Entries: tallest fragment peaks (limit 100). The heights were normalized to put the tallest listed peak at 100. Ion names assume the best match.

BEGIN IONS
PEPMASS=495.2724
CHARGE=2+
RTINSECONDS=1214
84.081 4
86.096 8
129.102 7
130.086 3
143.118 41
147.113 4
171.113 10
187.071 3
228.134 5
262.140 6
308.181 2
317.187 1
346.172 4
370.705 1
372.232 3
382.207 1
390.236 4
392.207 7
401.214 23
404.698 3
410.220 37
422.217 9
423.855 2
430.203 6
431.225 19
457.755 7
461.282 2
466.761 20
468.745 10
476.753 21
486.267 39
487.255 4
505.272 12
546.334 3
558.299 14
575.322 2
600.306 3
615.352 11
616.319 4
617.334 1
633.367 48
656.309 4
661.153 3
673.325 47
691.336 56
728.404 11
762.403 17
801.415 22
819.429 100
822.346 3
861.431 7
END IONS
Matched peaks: y1+ at 147.11; y2+ at 262.14; y3+ at 390.24; y4+ at 546.33; y5+ at 633.37; y5++ at 317.19; y6+ at 762.40; y7+ at 819.43; y7++ at 410.22; y8++ at 466.76; b2+ at 171.11; b3+ at 228.13; b6+ at 600.31; b7+ at 728.40; b8++ at 422.22; y1-H2O+ at 129.10; y1-NH3+ at 130.09; y5-H2O+ at 615.35; y5-H2O++ at 308.18; y7-H2O+ at 801.42; y7-H2O++ at 401.21; y8-H2O++ at 457.76; a2+ at 143.12; precursor-H2O++ at 486.27; int(GE) at 187.07; int(GESR) at 430.20; Imm-K-NH3 at 84.08; Imm-L/I at 86.10
Possible identities:
- GLGESRKDK (near certain)
Mods: none | Elemental formula: C40H72N14O15 | Error: +0.1 ppm | Protein's organism: Mus musculus

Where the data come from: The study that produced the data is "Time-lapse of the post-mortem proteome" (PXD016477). Derived from Mus musculus. Recorded for this sample: strain: CBB6F1; material: mandible (dentary); genotype: wild type; treatment: post-mortem at 21 °C; time: 24 h post-mortem. Digested with trypsin. Which instrument? Q Exactive.